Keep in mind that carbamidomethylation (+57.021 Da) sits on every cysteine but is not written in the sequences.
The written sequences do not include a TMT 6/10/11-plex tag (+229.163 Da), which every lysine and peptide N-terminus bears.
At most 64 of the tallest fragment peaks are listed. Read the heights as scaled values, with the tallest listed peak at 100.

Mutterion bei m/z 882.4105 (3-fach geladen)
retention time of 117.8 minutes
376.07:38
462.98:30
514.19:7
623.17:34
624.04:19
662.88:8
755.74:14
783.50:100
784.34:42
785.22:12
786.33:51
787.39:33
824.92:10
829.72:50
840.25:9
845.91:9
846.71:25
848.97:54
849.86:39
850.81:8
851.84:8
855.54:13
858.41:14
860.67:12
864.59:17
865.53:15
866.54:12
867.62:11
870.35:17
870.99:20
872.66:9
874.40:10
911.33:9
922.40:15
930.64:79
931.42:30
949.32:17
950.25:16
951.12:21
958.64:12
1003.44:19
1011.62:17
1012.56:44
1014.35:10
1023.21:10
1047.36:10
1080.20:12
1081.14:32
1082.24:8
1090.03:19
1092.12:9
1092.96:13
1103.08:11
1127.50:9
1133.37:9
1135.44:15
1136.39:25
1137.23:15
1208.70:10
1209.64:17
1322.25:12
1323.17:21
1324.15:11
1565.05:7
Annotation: y1 at 376.07; y2 at 462.98; y3 at 623.17; y4 at 786.33; y5 at 949.32; y6 at 1080.20; y10(2+) at 755.74; b7 at 1023.21; b8 at 1136.39; b12(2+) at 783.50; b13(2+) at 848.97; b14(2+) at 930.64; b16(2+) at 1092.12; b17(2+) at 1135.44; y4 M+1 at 787.39; b8 M+1 at 1137.23
Rank 1: AFTSEEELGENEMYYCSK
Confidence in the match: 99%
PTMs: only the fixed ones | Formula: C109[13C]8H175N23[15N]2O40S2 | Error: +0.7 ppm | Intensity explained: 41% | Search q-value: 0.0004 | Order taken from the database: A1-E7, G9-E12

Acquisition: The study covers Homo sapiens and Mus musculus. Sample conditions: material: hippocampus; tmt channels: Ubqln2 knockout and wild type littermates mixed; method: TMT10-plex SPS-MS3, Orbitrap Fusion; fraction: 10. Digestion of the proteins employed trypsin. Fragment ions were generated by CID. MS2 resolution: low (0.5 m/z tolerance).